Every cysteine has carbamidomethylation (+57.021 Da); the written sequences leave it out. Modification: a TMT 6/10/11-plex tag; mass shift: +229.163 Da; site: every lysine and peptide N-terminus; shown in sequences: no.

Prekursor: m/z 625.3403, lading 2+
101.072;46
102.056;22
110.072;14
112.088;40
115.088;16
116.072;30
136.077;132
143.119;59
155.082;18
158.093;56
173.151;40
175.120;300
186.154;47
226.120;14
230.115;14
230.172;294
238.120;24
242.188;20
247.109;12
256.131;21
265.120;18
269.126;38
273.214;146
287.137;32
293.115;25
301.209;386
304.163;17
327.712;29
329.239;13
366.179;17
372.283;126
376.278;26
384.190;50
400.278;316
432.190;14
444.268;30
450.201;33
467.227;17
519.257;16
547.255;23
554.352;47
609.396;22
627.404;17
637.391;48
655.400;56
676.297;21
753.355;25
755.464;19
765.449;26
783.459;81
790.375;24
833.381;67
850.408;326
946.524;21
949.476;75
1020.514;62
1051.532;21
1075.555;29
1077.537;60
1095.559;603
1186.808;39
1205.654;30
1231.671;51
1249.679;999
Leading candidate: AVPGTQYER - 99%
Modified residues: only the fixed ones | Elemental formula: C52[13C]4H89N14[15N]O17 | Matched intensity: 74% | Backbone bonds with an ion: 8 of 8 | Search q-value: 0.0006
Labelled peaks: 101.072 Q immonium | 102.056 E immonium | 112.088 R-NH3 immonium | 136.077 Y immonium | 155.082 internal PG | 158.093 y1-NH3 | 175.120 y1 | 230.115 internal TQ | 230.172 cleaved tag | 238.120 internal PGT-H2O | 256.131 internal PGT | 265.120 internal YE-CO | 273.214 a1 | 287.137 y2-NH3 | 293.115 internal YE | 301.209 b1 | 304.163 y2 | 372.283 a2 | 384.190 internal PGTQ | 400.278 b2 | 450.201 y3-NH3 | 467.227 y3 | 547.255 internal PGTQY | 554.352 b4 | 627.404 a5 | 637.391 b5-H2O | 655.400 b5 | 676.297 internal PGTQYE | 753.355 y6 | 755.464 a6 | 765.449 b6-H2O | 783.459 b6 | 833.381 y7-NH3 | 850.408 y7 | 946.524 b7 | 949.476 y8 | 1249.679 p

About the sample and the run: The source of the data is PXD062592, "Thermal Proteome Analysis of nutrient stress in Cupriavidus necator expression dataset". Sample origin: Cupriavidus necator H16. The enzyme used for digestion was trypsin. Instrument | Q Exactive. Note that fragments of known charge are reported as if singly charged.